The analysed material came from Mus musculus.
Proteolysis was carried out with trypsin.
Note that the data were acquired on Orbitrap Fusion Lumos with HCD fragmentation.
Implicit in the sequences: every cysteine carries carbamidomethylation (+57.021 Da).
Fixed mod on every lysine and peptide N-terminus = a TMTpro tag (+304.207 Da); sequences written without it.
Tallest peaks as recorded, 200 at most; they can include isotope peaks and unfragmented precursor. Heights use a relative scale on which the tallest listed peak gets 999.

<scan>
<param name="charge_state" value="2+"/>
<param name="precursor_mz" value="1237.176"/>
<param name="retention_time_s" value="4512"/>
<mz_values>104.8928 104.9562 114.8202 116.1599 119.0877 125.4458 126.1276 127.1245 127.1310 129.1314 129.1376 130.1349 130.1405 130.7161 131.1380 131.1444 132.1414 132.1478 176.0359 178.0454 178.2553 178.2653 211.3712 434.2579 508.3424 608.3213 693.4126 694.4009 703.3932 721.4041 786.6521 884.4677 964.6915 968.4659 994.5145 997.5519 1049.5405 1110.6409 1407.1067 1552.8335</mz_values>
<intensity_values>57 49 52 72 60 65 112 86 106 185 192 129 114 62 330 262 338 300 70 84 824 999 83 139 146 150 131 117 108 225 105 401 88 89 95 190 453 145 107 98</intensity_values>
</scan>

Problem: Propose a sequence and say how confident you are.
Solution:
1. ESSIYLIGGSIPEEDAGK - confident

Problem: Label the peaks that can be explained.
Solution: 1049.54: y7 | 884.47: b5 | 132.14: tag reporter | 131.14: tag reporter | 132.15: tag reporter | 131.14: tag reporter | 721.40: b4 | 129.14: tag reporter | 997.55: b6 | 129.13: tag reporter | 608.32: b3 | 508.34: y2 | 1110.64: b7 | 434.26: b1 | 693.41: a4 | 130.13: tag reporter | 694.40: y4 | 130.14: tag reporter | 126.13: tag reporter | 703.39: b4-H2O | 127.13: tag reporter | 127.12: tag reporter

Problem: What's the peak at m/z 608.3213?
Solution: The peak at m/z 608.3213 is the ion b3, which here means the first 3 residues (ESS), charge 1+.